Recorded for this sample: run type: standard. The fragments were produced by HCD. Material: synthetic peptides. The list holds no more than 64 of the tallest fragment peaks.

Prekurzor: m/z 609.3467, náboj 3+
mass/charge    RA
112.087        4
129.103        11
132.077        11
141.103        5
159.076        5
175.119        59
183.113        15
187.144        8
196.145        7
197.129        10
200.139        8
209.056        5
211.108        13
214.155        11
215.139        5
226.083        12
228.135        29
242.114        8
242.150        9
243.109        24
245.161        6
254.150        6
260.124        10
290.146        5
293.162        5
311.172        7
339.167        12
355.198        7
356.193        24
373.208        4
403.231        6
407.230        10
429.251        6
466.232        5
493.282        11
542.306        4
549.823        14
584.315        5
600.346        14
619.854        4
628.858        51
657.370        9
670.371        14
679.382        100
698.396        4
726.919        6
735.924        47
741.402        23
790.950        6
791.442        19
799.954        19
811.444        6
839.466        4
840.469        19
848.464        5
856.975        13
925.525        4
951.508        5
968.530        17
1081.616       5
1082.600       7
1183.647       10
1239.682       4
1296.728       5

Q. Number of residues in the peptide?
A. 16 amino acid residues.

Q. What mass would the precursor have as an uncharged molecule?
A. 1825.018 Da; that is (m/z − 1.00728) times 3.

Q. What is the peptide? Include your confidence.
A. INQLTGTIQVAQRIDR
Estimated confidence: near certain, 99%

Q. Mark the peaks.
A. 679.382 is y12²⁺; 175.119 is y1; 628.858 is y11²⁺; 735.924 is y13²⁺; 228.135 is b2; 356.193 is b3; 243.109 is internal NQ; 741.402 is y6-NH3; 791.442 is y14-NH3²⁺; 840.469 is y7-NH3; 799.954 is y14²⁺; 968.530 is y8-NH3; 600.346 is y10²⁺; 549.823 is y9²⁺; 211.108 is b2-NH3; 856.975 is y15²⁺; 339.167 is b3-NH3; 493.282 is y8²⁺; 214.155 is internal QL-CO; 260.124 is internal TGT; 197.129 is internal LT-H2O; 242.150 is internal QL; 187.144 is internal LT-CO; 200.139 is a2; 242.114 is internal TGT-H2O; 726.919 is y13-H2O²⁺; 790.950 is y14-H2O²⁺; 403.231 is y3; 429.251 is y7²⁺; 159.076 is internal TG; 215.139 is internal LT; 290.146 is y2; 848.464 is y15-NH3²⁺; 1081.616 is y9-NH3; 542.306 is y4-NH3; 619.854 is y11-H2O²⁺; 373.208 is internal LTGT; 112.087 is imm R-NH3; 1239.682 is y11-NH3

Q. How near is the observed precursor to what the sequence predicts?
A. theoretical_mz=609.3463; error=+0.7 ppm.

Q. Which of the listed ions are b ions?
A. b2 and b3.

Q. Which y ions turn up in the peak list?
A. y1, y2, y3, y7, y8, y9, y10, y11, y12, y13, y14 and y15.